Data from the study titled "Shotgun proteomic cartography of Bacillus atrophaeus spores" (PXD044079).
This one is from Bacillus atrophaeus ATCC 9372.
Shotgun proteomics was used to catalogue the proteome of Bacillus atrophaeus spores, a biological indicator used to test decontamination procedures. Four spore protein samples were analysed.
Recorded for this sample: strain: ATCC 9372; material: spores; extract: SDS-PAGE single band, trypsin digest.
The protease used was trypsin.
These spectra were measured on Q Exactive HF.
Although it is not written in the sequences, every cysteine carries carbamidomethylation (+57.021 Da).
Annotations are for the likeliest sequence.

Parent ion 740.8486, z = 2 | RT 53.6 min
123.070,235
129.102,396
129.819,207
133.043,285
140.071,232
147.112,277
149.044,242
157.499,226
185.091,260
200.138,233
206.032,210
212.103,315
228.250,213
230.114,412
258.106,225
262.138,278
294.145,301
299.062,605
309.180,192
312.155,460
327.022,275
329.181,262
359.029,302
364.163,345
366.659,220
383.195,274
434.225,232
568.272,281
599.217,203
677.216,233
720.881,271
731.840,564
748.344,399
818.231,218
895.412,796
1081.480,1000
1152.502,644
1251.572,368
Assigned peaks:
| m/z | ion |
|---|---|
| 147.112 | y1 |
| 262.138 | y2 |
| 434.225 | y4 |
| 748.344 | y7 |
| 895.412 | y8 |
| 1081.480 | y10 |
| 1152.502 | y11 |
| 1251.572 | y12 |
| 230.114 | b2 |
| 329.181 | b3 |
| 129.102 | y1-H2O |
| 212.103 | b2-H2O |
| 312.155 | b3-NH3 |
| 383.195 | b4-NH3 |
| 568.272 | b6-H2O |
| 731.840 | p-H2O(2+) |
| 258.106 | QE internal |
What it could be:
  QTVAGEFGQETADK [99%]
Elemental formula: C62H97N17O25
Explained intensity: 57%
Protein: Triosephosphate isomerase (tpiA, A0ABM5M187)
Protein positions: 192-205
Protein's organism: Bacillus atrophaeus
Observed mass: 1479.683 Da